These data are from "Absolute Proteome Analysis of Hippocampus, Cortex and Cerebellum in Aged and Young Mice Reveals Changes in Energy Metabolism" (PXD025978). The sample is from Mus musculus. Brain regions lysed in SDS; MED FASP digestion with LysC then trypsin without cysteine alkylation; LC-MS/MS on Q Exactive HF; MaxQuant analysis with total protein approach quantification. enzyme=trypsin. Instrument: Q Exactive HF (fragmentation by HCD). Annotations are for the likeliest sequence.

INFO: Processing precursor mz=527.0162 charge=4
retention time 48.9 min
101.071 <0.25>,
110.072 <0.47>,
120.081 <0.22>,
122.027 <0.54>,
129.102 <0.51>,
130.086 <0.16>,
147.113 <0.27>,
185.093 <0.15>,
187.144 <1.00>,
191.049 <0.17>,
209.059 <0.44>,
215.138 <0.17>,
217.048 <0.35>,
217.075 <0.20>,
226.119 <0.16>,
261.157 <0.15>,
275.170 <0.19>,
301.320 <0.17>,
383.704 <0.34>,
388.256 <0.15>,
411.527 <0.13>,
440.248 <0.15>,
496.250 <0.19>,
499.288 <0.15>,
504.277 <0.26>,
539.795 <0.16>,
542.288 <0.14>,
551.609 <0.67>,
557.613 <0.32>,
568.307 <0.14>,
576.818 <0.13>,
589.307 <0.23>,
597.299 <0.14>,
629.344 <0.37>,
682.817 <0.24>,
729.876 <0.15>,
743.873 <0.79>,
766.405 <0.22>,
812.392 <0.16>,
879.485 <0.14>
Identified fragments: 101.071 [imm(Q)], 110.072 [imm(H)], 122.027 [y1+], 191.049 [y2-H2O+], 209.059 [y2+], 496.250 [b13+++], 557.613 [b15+++], 597.299 [b5+], 629.344 [internal PPHPSL], 743.873 [b13++], 812.392 [b7+]
Peptide matches:
- VERPDSQTNKPPHPSLLSC, probability 0.90
PTMs: none
Calculated mass: 2104.0371 Da
Precursor error: -0.7 ppm
Matched intensity: 35%
Backbone bonds with an ion: 6 of 18
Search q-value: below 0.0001
Organism: Mus musculus
Precursor neutral mass: 2104.036 Da